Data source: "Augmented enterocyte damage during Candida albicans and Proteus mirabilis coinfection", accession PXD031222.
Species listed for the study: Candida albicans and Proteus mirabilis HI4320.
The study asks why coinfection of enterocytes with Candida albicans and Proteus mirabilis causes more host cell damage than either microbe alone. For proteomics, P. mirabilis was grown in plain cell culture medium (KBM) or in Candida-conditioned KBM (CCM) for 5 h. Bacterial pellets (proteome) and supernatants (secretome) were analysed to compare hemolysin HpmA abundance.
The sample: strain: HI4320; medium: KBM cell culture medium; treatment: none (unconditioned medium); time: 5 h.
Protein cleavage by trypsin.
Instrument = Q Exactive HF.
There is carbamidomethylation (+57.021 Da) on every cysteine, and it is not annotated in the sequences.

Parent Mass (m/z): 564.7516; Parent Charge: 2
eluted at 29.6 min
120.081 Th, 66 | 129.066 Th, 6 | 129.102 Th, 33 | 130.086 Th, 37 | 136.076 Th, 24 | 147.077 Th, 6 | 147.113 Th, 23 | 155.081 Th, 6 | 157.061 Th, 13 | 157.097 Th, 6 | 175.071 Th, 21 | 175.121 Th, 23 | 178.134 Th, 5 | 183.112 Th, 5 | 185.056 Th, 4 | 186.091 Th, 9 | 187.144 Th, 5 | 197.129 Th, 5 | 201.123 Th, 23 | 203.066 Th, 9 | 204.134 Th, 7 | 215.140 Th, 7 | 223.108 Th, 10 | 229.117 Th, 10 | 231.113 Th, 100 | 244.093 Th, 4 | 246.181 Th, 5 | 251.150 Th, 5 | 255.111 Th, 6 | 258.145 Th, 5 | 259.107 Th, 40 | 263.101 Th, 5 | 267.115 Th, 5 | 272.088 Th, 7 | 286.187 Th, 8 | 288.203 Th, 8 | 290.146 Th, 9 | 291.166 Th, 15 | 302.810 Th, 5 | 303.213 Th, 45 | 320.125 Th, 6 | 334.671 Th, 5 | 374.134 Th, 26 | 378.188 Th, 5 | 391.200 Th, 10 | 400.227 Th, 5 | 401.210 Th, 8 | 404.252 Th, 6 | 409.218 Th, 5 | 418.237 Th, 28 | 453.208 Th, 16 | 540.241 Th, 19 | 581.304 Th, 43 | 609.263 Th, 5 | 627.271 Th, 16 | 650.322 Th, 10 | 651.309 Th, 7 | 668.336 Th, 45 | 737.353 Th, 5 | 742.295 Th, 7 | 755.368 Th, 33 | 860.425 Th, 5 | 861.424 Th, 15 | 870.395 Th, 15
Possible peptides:
- (-17.03)-QFDSSYDRK | almost certain
Modified residues: cyclisation to pyroglutamate on the N-terminus | Chemical formula: C49H69N13O18 | Mass error: +0.3 ppm | Bonds covered: 7 of 8 | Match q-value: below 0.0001 | Source protein: Peptidyl-prolyl cis-trans isomerase (fkpA, B4EYW5) | Organism: Proteus mirabilis | Measured neutral mass: 1127.489 Da | Residues whose order the peaks leave open: Q1-F2
Identified fragments: imm F 120.08 | y1-H2O 129.10 | y1-NH3 130.09 | imm Y 136.08 | internal SS-CO 147.08 | y1 147.11 | internal SS-H2O 157.06 | internal SS 175.07 | internal DS-H2O 185.06 | internal DS 203.07 | a2 231.11 | b2 259.11 | internal FD 263.10 | y2-NH3 286.19 | y2 303.21 | y5++ 334.67 | b3 374.13 | y6++ 378.19 | y3-H2O 400.23 | y3-NH3 401.21 | y3 418.24 | y4 581.30 | y5-H2O 650.32 | y5-NH3 651.31 | y5 668.34 | y6-H2O 737.35 | y6 755.37 | y7 870.40